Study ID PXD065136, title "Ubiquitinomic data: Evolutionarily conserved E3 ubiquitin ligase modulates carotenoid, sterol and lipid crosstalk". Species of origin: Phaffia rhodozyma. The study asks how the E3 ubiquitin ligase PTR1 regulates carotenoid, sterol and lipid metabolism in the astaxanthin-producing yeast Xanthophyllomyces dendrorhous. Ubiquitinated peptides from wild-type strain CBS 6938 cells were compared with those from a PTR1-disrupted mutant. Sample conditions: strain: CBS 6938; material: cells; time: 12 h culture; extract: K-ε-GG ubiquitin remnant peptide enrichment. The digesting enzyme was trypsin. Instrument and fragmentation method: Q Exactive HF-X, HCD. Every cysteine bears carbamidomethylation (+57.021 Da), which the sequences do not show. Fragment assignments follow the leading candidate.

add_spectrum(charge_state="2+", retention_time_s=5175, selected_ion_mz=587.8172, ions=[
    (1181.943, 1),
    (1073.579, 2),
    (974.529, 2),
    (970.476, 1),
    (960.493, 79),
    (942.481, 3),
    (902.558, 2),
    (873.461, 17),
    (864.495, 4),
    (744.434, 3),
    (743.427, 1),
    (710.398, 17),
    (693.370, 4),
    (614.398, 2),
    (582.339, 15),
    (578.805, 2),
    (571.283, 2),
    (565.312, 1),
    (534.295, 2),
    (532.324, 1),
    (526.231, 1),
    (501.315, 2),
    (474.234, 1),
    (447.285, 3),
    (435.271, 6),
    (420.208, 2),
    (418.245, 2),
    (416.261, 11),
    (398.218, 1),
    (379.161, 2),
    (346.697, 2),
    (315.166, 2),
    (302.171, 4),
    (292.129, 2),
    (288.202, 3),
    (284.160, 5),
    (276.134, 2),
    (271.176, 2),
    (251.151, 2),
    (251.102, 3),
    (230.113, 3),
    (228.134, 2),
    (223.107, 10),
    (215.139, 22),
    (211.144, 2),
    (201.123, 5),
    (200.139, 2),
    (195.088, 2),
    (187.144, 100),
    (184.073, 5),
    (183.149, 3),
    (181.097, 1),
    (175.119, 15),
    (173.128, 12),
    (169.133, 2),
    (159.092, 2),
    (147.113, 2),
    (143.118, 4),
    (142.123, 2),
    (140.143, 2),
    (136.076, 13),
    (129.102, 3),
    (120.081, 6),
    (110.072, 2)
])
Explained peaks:
y1 +R: 175.119
y2 +L: 288.202
y3 +F: 435.271
y4 +F: 582.339
y5 +Q: 710.398
y6 +Y: 873.461
y7 +S: 960.493
y8 +L: 1073.579
b2 +TL: 215.139
b3 +S: 302.171
y2-17: 271.176
y3-17: 418.245
y4-17: 565.312
y5-17: 693.370
y7-18: 942.481
b3-18: 284.160
a2: 187.144
parent-18^2+: 578.805
internal-LS-28: 173.128
internal-LS: 201.123
internal-SY-28: 223.107
internal-SY: 251.102
internal-QF: 276.134
internal-YQ: 292.129
internal-SYQ: 379.161
internal-SYQF: 526.231
Imm-F: 120.081
Imm-Y: 136.076
Candidates, best first:
1) TLSYQFFLR - almost certain
Chemical formula: C57H83N13O14; Monoisotopic mass: 1173.6182 Da; Precursor error: +1.4 ppm; Matched intensity: 80%; Cleavages seen: 8 of 8; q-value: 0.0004; Observed mass: 1173.620 Da